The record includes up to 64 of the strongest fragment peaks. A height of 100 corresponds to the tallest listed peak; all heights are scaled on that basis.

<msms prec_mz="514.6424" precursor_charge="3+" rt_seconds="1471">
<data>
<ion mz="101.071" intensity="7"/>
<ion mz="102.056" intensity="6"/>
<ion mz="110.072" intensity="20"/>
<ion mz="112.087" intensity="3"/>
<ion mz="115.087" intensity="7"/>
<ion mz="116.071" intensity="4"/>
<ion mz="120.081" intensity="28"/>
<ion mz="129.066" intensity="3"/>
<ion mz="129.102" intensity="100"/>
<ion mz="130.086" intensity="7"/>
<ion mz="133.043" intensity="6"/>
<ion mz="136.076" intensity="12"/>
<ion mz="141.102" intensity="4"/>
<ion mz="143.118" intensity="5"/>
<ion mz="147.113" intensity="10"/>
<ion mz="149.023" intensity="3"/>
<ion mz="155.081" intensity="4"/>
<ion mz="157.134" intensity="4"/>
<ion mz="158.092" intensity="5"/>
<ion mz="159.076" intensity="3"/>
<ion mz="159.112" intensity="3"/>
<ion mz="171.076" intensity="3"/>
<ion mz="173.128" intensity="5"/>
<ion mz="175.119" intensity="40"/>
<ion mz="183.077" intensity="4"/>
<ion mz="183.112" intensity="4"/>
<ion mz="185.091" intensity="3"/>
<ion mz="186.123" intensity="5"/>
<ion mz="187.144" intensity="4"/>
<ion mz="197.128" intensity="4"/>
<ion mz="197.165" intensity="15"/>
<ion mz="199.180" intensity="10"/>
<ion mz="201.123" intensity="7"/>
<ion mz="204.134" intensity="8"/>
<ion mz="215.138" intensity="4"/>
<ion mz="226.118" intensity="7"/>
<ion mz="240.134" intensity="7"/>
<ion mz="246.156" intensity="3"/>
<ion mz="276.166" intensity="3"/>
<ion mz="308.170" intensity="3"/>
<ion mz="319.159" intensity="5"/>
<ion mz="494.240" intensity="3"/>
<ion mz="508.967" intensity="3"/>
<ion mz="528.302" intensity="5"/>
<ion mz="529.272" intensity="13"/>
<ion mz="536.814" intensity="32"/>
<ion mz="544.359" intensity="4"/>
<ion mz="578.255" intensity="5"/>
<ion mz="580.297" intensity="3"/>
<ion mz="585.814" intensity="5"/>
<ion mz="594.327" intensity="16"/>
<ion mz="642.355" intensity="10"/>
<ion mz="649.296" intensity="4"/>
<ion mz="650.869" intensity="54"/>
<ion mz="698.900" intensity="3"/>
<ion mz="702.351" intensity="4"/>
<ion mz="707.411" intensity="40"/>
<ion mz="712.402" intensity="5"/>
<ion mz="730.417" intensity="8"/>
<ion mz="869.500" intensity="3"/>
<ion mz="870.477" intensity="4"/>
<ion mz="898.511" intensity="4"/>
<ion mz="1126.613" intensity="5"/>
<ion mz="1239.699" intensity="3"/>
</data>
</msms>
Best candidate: KIIDSVRGELQKR
Assignment confidence: 99%
Runners-up: none
Modifications: none | Calculated monoisotopic mass: 1540.9049 Da | Precursor mass error: +0.3 ppm | Share of listed intensity explained: 40% | Cleavages seen: 8 of 12 | Protein: Cytoplasmic dynein 1 heavy chain 1 (DYNC1H1, Q14204) | Position in protein: 2286-2298 | Protein's organism: Homo sapiens
Interpreted peaks: Imm-Q (101.07) | Imm-E (102.06) | Imm-R-NH3 (112.09) | y1-NH3 (158.09) | y1 (175.12) | precursor-NH3^3+ (508.97) | y9-NH3^2+ (528.30) | y9^2+ (536.81) | y4 (544.36) | y10-NH3^2+ (585.81) | y10^2+ (594.33) | y11-NH3^2+ (642.36) | y11^2+ (650.87) | y12-NH3^2+ (698.90) | y12^2+ (707.41) | y6-H2O (712.40) | y6 (730.42) | y7-NH3 (869.50) | b11 (1239.70)

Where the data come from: The origin of the sample is Homo sapiens. The study profiles proteomes of primary human endothelial cells and fibroblasts activated with interleukin 1-beta, fractionated into secreted, cytoplasmic and nuclear proteins, to define cell type-specific inflammatory signatures. This dataset holds the cytoplasmic fraction of untreated (control) normal human dermal fibroblasts, with biological and technical replicates. The sample: material: primary fibroblasts; treatment: untreated control; extract: cytoplasmic fraction; method: LC-MS/MS data-dependent, Q Exactive, label-free. Protein cleavage by trypsin. Fragmentation method: HCD.